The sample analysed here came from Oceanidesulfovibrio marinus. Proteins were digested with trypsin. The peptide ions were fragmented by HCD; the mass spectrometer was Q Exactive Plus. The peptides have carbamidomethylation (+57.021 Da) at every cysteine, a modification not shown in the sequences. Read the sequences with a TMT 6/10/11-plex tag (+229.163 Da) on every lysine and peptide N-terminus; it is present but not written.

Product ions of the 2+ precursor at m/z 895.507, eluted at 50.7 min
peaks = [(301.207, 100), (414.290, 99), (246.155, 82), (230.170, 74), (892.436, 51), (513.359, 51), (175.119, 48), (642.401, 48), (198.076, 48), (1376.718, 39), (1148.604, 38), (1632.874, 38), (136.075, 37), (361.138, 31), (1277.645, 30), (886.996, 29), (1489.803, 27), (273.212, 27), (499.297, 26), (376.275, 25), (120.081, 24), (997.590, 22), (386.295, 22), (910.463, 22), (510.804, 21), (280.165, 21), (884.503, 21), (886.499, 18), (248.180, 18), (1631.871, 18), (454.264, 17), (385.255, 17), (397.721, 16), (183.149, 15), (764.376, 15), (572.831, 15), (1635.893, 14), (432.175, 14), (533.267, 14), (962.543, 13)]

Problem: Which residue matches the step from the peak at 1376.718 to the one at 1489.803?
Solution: Here the gap is 113.085, a match for leucine or isoleucine (L/I) with its residue mass of 113.084.

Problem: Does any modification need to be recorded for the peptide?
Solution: No modification to report.

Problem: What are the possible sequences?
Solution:
- AIVEGANLFLSAEAR [confident, 99%]

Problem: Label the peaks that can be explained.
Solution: b1 (301.21) | b2 (414.29) | y2 (246.16) | tag ion (230.17) | b3 (513.36) | y1 (175.12) | b4 (642.40) | y13 (1376.72) | y11 (1148.60) | y12 (1277.65) | precursor-NH3++ (887.00) | y14 (1489.80) | a1 (273.21) | imm. F (120.08) | b8 (997.59) | a2 (386.30) | b7 (884.50) | precursor-H2O++ (886.50) | y5 (533.27)